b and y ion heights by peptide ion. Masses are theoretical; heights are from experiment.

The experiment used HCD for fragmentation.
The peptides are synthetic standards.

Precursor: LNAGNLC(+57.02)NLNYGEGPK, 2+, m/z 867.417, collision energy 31
147.113 (int. 122) [y1]
228.134 (int. 643) [b2]
244.166 (int. 290) [y2]
299.171 (int. 206) [b3]
301.187 (int. 472) [y3]
430.230 (int. 125) [y4]
470.236 (int. 213) [b5]
487.251 (int. 435) [y5]
583.320 (int. 212) [b6]
650.314 (int. 370) [y6]
764.357 (int. 694) [y7]
877.441 (int. 255) [y8]
991.484 (int. 546) [y9]
1151.515 (int. 999) [y10]
1264.599 (int. 401) [y11]
1378.642 (int. 185) [y12]
1435.663 (int. 350) [y13]
1506.701 (int. 242) [y14]

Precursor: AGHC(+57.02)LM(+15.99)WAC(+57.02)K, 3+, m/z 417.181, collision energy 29
129.066 (int. 57) [b2]
147.113 (int. 231) [y1]
266.125 (int. 96) [b3]
282.634 (int. 41) [y4(2+)]
307.143 (int. 644) [y2]
343.641 (int. 81) [b6(2+)]
356.151 (int. 36) [y5(2+)]
378.181 (int. 691) [y3]
426.155 (int. 126) [b4]
539.240 (int. 396) [b5]
564.260 (int. 999) [y4]
589.749 (int. 125) [y9(2+)]
686.275 (int. 225) [b6]
711.295 (int. 88) [y5]

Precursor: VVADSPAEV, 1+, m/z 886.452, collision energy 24
199.144 (int. 21) [b2]
247.129 (int. 23) [y2]
270.181 (int. 14) [b3]
318.166 (int. 8) [y3]
385.208 (int. 11) [b4]
415.219 (int. 999) [y4]
472.240 (int. 170) [b5]
502.251 (int. 189) [y5]
569.293 (int. 42) [b6]
617.278 (int. 76) [y6]
640.330 (int. 154) [b7]
688.315 (int. 169) [y7]
769.373 (int. 429) [b8]
787.383 (int. 18) [y8]

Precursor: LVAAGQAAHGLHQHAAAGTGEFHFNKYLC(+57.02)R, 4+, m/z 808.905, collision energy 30
175.119 (int. 200) [y1]
213.160 (int. 999) [b2]
284.197 (int. 645) [b3]
355.234 (int. 132) [b4]
448.234 (int. 62) [y3]
500.755 (int. 67) [y7(2+)]
569.285 (int. 262) [y8(2+)]
611.297 (int. 177) [y4]
627.839 (int. 118) [b13(2+)]
642.819 (int. 257) [y9(2+)]
660.316 (int. 231) [y17(3+)]
731.887 (int. 202) [b15(2+)]
735.851 (int. 107) [y11(2+)]
745.039 (int. 91) [b23(3+)]
767.405 (int. 142) [b16(2+)]
786.383 (int. 96) [y20(3+)]
805.391 (int. 400) [y21(3+)]
814.886 (int. 182) [y13(2+)]
850.404 (int. 303) [y14(2+)]
851.077 (int. 253) [y22(3+)]
853.435 (int. 345) [y6]
874.756 (int. 207) [y23(3+)]
874.774 (int. 207) [b26(3+)]
885.923 (int. 576) [y15(2+)]
898.435 (int. 439) [y24(3+)]
921.441 (int. 543) [y16(2+)]
941.121 (int. 141) [y25(3+)]
960.128 (int. 700) [y26(3+)]
974.990 (int. 145) [b21(2+)]
983.807 (int. 441) [y27(3+)]
989.971 (int. 326) [y17(2+)]
1000.503 (int. 353) [y7]
1007.486 (int. 804) [y28(3+)]
1048.525 (int. 154) [b22(2+)]
1207.582 (int. 129) [y21(2+)]

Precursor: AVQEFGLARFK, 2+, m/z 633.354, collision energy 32
147.113 (int. 60) [y1]
171.113 (int. 369) [b2]
294.181 (int. 92) [y2]
299.171 (int. 424) [b3]
317.705 (int. 11) [y5(2+)]
346.216 (int. 52) [y6(2+)]
419.750 (int. 116) [y7(2+)]
428.214 (int. 203) [b4]
450.282 (int. 121) [y3]
484.272 (int. 36) [y8(2+)]
486.767 (int. 6) [b9(2+)]
521.319 (int. 365) [y4]
548.301 (int. 297) [y9(2+)]
575.282 (int. 23) [b5]
597.835 (int. 119) [y10(2+)]
632.304 (int. 18) [b6]
634.404 (int. 166) [y5]
691.425 (int. 999) [y6]
745.388 (int. 7) [b7]
838.493 (int. 969) [y7]
967.536 (int. 746) [y8]
972.526 (int. 43) [b9]
1095.595 (int. 409) [y9]
1119.595 (int. 13) [b10]
1194.663 (int. 6) [y10]

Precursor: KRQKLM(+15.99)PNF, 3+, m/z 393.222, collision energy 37
166.086 (int. 999) [y1]
271.182 (int. 58) [b4(2+)]
280.129 (int. 33) [y2]
285.203 (int. 148) [b2]
327.724 (int. 123) [b5(2+)]
401.242 (int. 658) [b6(2+)]
413.262 (int. 256) [b3]
449.768 (int. 58) [b7(2+)]
506.790 (int. 75) [b8(2+)]
541.357 (int. 313) [b4]
654.441 (int. 244) [b5]
801.476 (int. 211) [b6]

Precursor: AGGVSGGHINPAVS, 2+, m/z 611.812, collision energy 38
106.050 (int. 55) [y1]
129.066 (int. 162) [b2]
186.087 (int. 433) [b3]
205.118 (int. 344) [y2]
276.155 (int. 9) [y3]
285.156 (int. 257) [b4]
368.690 (int. 9) [b9(2+)]
372.188 (int. 62) [b5]
373.208 (int. 97) [y4]
425.712 (int. 311) [b10(2+)]
426.222 (int. 90) [y9(2+)]
429.209 (int. 13) [b6]
474.238 (int. 211) [b11(2+)]
486.231 (int. 15) [b7]
487.251 (int. 55) [y5]
509.757 (int. 78) [b12(2+)]
519.272 (int. 15) [y11(2+)]
576.294 (int. 54) [y13(2+)]
623.290 (int. 317) [b8]
736.374 (int. 228) [b9]
850.417 (int. 999) [b10]
851.437 (int. 255) [y9]
938.469 (int. 18) [y10]
947.469 (int. 95) [b11]
1018.506 (int. 246) [b12]

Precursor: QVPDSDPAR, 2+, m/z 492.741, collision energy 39
175.119 (int. 143) [y1]
228.134 (int. 60) [b2]
246.156 (int. 6) [y2]
343.209 (int. 999) [y3]
379.177 (int. 84) [y7(2+)]
458.236 (int. 16) [y4]
545.268 (int. 258) [y5]
642.273 (int. 12) [b6]
660.295 (int. 181) [y6]
739.326 (int. 7) [b7]
757.348 (int. 435) [y7]
856.416 (int. 4) [y8]

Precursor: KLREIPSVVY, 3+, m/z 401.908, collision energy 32
182.081 (int. 999) [y1]
281.150 (int. 51) [y2]
320.711 (int. 37) [b5(2+)]
369.237 (int. 63) [b6(2+)]
398.287 (int. 25) [b3]
412.753 (int. 233) [b7(2+)]
462.287 (int. 159) [b8(2+)]
511.821 (int. 10) [b9(2+)]
527.330 (int. 65) [b4]
640.414 (int. 214) [b5]
737.467 (int. 16) [b6]
824.499 (int. 303) [b7]
923.567 (int. 340) [b8]

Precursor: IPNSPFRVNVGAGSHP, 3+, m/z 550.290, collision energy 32
116.071 (int. 376) [y1]
211.144 (int. 110) [b2]
253.130 (int. 100) [y2]
312.659 (int. 9) [y7(2+)]
325.187 (int. 31) [b3]
340.162 (int. 9) [y3]
397.183 (int. 67) [y4]
412.219 (int. 52) [b4]
468.220 (int. 69) [y5]
497.265 (int. 46) [y10(2+)]
525.242 (int. 210) [y6]
562.814 (int. 18) [b10(2+)]
570.799 (int. 140) [y11(2+)]
591.325 (int. 87) [b11(2+)]
619.325 (int. 586) [y12(2+)]
624.310 (int. 52) [y7]
626.844 (int. 18) [b12(2+)]
655.354 (int. 34) [b13(2+)]
662.841 (int. 714) [y13(2+)]
698.870 (int. 28) [b14(2+)]
719.863 (int. 999) [y14(2+)]
738.353 (int. 23) [y8]
768.389 (int. 543) [y15(2+)]
837.421 (int. 14) [y9]
1140.591 (int. 13) [y11]
1396.733 (int. 23) [b14]

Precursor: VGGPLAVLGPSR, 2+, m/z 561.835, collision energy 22
175.119 (int. 21) [y1]
214.119 (int. 37) [b3]
262.151 (int. 6) [y2]
311.171 (int. 20) [b4]
359.204 (int. 215) [y3]
416.225 (int. 999) [y4]
424.255 (int. 166) [b5]
455.279 (int. 437) [y9(2+)]
483.790 (int. 485) [y10(2+)]
495.293 (int. 601) [b6]
512.301 (int. 118) [y11(2+)]
529.309 (int. 739) [y5]
594.361 (int. 381) [b7]
628.378 (int. 775) [y6]
699.415 (int. 341) [y7]
707.445 (int. 400) [b8]
764.466 (int. 88) [b9]
812.499 (int. 39) [y8]
861.519 (int. 4) [b10]
909.552 (int. 32) [y9]
948.551 (int. 9) [b11]
966.573 (int. 33) [y10]
1023.595 (int. 64) [y11]

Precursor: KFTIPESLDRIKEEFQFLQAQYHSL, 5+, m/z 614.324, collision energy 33
110.071 (int. 568) [imm H]
132.102 (int. 93) [y1]
219.134 (int. 98) [y2]
260.132 (int. 11) [y4(2+)]
276.171 (int. 356) [b2]
294.181 (int. 65) [b5(2+)]
324.161 (int. 106) [y5(2+)]
356.193 (int. 999) [y3]
358.703 (int. 29) [b6(2+)]
359.680 (int. 121) [y6(2+)]
377.218 (int. 169) [b3]
402.219 (int. 34) [b7(2+)]
423.709 (int. 36) [y7(2+)]
458.761 (int. 11) [b8(2+)]
480.251 (int. 20) [y8(2+)]
490.302 (int. 660) [b4]
519.256 (int. 660) [y4]
519.959 (int. 16) [b13(3+)]
562.974 (int. 77) [b14(3+)]
594.325 (int. 174) [b10(2+)]
611.996 (int. 176) [b15(3+)]
647.315 (int. 349) [y5]
650.867 (int. 331) [b11(2+)]
654.683 (int. 263) [b16(3+)]
703.705 (int. 295) [b17(3+)]
714.914 (int. 69) [b12(2+)]
716.398 (int. 80) [b6]
718.352 (int. 879) [y6]
741.400 (int. 106) [b18(3+)]
779.435 (int. 101) [b13(2+)]
784.086 (int. 20) [b19(3+)]
803.430 (int. 68) [b7]
843.957 (int. 166) [b14(2+)]
846.410 (int. 239) [y7]
917.491 (int. 173) [b15(2+)]
931.480 (int. 35) [y23(3+)]
959.495 (int. 34) [y8]
981.520 (int. 110) [b16(2+)]
1031.541 (int. 21) [b9]
1055.054 (int. 65) [b17(2+)]
1111.596 (int. 28) [b18(2+)]